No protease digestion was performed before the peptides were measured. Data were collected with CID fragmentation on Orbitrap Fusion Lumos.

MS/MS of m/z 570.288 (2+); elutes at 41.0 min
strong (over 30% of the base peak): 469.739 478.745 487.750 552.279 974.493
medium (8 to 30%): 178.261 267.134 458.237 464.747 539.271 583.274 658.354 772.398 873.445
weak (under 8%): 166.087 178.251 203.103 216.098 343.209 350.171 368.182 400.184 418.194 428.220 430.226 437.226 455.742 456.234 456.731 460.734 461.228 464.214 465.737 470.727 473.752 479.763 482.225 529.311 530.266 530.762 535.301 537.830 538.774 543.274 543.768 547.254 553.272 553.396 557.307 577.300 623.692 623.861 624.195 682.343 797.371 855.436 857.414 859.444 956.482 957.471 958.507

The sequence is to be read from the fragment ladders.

Given a precursor m/z of 570.288 and a charge of 2+, the neutral mass equals 1138.561 Da.

We read the y series from the C-terminus, starting from water plus a proton (19.018):
y1 166.087: +147.069 = F
y2 267.134: +101.047 = T
y3 368.182: +101.048 = T
y4 482.225: +114.043 = N
y5 583.274: +101.049 = T
y6 682.343: +99.069 = V
y7 797.371: +115.028 = D
Interval from the last y ion to the full peptide (MH+): 342.20 = possibly R + W (order not shown)

The b series goes from the N-terminus, and its starting value is a proton (1.007):
b ion 343.209: +342.202 = residues left unassigned
b ion 458.237: +115.028 = D
b ion 557.307: +99.070 = V
b ion 658.354: +101.047 = T
b ion 772.398: +114.044 = N
b ion 873.445: +101.047 = T
b ion 974.493: +101.048 = T
Delta (MH+ - H2O - last b): 147.07 = F

That gives [342.202]DVTNTTF; these steps do not settle the rest.

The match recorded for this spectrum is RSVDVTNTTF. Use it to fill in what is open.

342.202 Da is RSV, whose residues add up to 342.202.
Calculated mass 1138.562 Da; observed 1138.561 Da.

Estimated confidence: 0.99
Peak assignments: y1 at 166.09 | y2 at 267.13 | y3 at 368.18 | y4 at 482.23 | y5 at 583.27 | y6 at 682.34 | y7 at 797.37 | b3 at 343.21 | b4 at 458.24 | b5 at 557.31 | b6 at 658.35 | b7 at 772.40 | b8 at 873.45 | b8^2 at 437.23 | b9 at 974.49 | b9^2 at 487.75 | y3-18 at 350.17 | y4-18 at 464.21 | b8-18 at 855.44 | b8-18^2 at 428.22 | b9-18 at 956.48 | b9-17 at 957.47 | b9-18^2 at 478.75 | a5 at 529.31 | TT internal at 203.10 | TN internal at 216.10 | TNTT internal at 418.19